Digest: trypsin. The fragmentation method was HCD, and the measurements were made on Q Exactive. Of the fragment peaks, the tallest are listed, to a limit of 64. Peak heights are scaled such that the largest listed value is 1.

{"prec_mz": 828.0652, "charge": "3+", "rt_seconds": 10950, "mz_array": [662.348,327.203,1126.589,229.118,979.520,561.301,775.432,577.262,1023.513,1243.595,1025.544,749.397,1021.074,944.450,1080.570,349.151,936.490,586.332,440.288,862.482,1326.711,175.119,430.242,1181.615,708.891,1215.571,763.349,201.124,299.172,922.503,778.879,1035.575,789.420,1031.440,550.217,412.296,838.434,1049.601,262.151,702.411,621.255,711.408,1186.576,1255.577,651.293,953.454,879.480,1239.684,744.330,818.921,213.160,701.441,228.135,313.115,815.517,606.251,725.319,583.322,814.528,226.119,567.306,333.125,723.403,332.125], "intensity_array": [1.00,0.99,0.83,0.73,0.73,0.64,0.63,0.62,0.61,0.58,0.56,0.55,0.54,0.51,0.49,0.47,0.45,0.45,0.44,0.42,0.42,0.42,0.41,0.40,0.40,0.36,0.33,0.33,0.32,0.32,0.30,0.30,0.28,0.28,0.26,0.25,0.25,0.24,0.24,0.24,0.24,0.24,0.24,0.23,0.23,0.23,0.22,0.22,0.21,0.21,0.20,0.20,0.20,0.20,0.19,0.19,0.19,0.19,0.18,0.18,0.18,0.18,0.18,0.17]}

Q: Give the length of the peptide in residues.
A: Residues: 23.

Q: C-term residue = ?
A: Arginine [R].

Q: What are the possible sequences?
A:
1. YGQLDPQGEQNATTGFITGLESR	0.99

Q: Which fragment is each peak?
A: {"y1": 175.12, "y2": 262.15, "y5": 561.30, "y6": 662.35, "y7": 775.43, "y8": 922.50, "y9": 979.52, "y10": 1080.57, "y11": 1181.62, "b3": 349.15, "b5": 577.26, "b3-NH3": 332.13, "internal GQL": 299.17}

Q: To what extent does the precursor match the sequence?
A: The m/z should be 828.0663 in theory, so the error is -1.4 ppm.

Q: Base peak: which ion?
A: The annotation at m/z 662.348 is y6, which stands for the last 6 residues (TGLESR), charge 1+.